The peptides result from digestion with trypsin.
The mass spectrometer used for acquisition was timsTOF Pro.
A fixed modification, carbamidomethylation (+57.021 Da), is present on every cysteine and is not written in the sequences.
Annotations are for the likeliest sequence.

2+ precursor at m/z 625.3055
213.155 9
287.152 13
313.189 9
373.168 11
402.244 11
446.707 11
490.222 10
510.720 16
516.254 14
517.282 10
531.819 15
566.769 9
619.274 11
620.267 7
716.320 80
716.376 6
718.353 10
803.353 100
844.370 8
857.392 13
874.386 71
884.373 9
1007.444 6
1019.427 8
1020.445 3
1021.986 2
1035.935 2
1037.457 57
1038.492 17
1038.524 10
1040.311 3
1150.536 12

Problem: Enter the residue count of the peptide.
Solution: Residues: 11.

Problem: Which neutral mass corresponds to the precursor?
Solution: 1248.596 Da, where the mass equals 2 times (m/z − 1.00728).

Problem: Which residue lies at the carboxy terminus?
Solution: Arginine, written R.

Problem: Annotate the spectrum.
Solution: 490.222 y4, 510.720 y9-NH3++, 566.769 y10-H2O++, 619.274 y5, 716.320 y6, 803.353 y7, 874.386 y8, 1019.427 y9-H2O, 1020.445 y9-NH3, 1037.457 y9, 1150.536 y10

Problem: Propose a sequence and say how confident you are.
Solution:
  VLYASPEEGER [99%]

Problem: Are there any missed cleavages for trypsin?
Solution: Count: 0.

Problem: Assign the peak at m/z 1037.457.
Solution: The signal at m/z 1037.457 is annotated y9: the last 9 residues (YASPEEGER), charge 1+.